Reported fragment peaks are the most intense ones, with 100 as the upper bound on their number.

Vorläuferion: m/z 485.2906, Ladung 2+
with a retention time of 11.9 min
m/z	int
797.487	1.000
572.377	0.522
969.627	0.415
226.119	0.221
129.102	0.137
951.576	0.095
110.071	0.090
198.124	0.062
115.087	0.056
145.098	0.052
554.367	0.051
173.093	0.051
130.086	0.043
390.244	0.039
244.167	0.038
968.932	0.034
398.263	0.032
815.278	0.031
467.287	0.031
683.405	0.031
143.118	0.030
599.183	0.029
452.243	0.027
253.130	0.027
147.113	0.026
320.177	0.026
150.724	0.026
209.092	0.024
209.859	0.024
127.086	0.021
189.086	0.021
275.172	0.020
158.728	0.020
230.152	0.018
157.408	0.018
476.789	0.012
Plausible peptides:
1. ATPQPVKTK | highly likely
Mods: none; Chemical formula: C43H76N12O13; Monoisotopic mass: 968.5655 Da; Mass error: +1.2 ppm; Bond coverage: 3 of 8; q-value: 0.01; Source protein: Bromodomain-containing protein 4 (BRD4, O60885); Organism: Homo sapiens; Precursor neutral mass: 968.567 Da; Order taken from the database: A1-T2, P3-Q4, P5-T8
Fragment matches: 797.487 (y_7), 572.377 (y_5), 226.119 (int. PQ), 129.102 (y_1-H2O), 198.124 (int. PQ-CO), 145.098 (a_2), 554.367 (y_5-H2O), 173.093 (b_2), 130.086 (y_1-NH3), 390.244 (y_7-H2O²⁺), 683.405 (y_6-NH3), 147.113 (y_1), 230.152 (y_2-H2O)

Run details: In terms of species, the sample is from Homo sapiens. Sample details: material: primary tumor tissue (colon); clinical group: colorectal adenocarcinoma; extract: HLA class I peptides (W6/32 immunoprecipitation). The analysis was done without digesting the sample with a protease. The mass spectrometer was Orbitrap Ascend.